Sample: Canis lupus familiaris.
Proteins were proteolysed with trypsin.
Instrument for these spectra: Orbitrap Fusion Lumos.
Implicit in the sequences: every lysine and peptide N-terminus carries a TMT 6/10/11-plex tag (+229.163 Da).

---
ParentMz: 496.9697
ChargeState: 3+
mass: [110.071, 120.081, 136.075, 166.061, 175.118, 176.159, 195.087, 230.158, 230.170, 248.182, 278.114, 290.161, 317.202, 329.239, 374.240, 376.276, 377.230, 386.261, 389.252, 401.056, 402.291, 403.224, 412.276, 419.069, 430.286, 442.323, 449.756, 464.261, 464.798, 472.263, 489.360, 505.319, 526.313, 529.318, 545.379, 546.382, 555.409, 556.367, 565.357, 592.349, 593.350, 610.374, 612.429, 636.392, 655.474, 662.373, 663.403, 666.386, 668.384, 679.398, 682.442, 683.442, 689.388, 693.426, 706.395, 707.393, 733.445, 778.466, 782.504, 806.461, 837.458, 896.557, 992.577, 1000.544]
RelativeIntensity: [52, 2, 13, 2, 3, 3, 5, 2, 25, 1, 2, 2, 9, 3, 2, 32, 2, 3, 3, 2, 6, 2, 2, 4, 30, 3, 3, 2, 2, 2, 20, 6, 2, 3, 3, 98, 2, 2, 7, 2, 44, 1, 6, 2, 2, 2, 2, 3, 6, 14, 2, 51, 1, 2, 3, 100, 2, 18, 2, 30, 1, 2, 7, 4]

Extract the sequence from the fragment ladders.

The neutral mass calculated from the precursor m/z 496.9697 and charge 3+ is 1487.887 Da.

y series from the C-terminal end, starting value H2O + H+ (19.018):
y1 376.276: +357.258 = K(+229.16)
y2 489.360: +113.084 = L/I
y3 546.382: +57.022 = G
y4 683.442: +137.060 = H
y5 782.504: +99.062 = V
y6 896.557: +114.053 = N
MH+ - last y ion: 592.34 = an open gap

b series from the N-terminal end, starting value H+ (1.007):
b1 317.202: +316.195 = S with the terminal +229.16
b2 430.286: +113.084 = L/I
b3 593.350: +163.064 = Y
b4 707.393: +114.043 = N
b5 806.461: +99.068 = V
b7 1000.544: +194.083 = a gap (could be G + H, in either order)
From the last b ion to the whole peptide (MH+, less water): 470.34 = a gap (could be K(+229.16) + L/I, in either order)

Calculated mass 1487.887 Da; matched peptide SLYNVHGLK. The steps do not tell L from I, so the letters chosen there are not shown by the ladders.

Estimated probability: 0.99
Fragment ions:
376.28 → y1
489.36 → y2
546.38 → y3
683.44 → y4
782.50 → y5
896.56 → y6
317.20 → b1
430.29 → b2
593.35 → b3
707.39 → b4
806.46 → b5
472.26 → b6 2+
1000.54 → b7
412.28 → b2-H2O
689.39 → b4-H2O
402.29 → a2
565.36 → a3
679.40 → a4
778.47 → a5
195.09 → internal HG
278.11 → internal YN
110.07 → imm H
136.08 → imm Y
230.17 → cleaved tag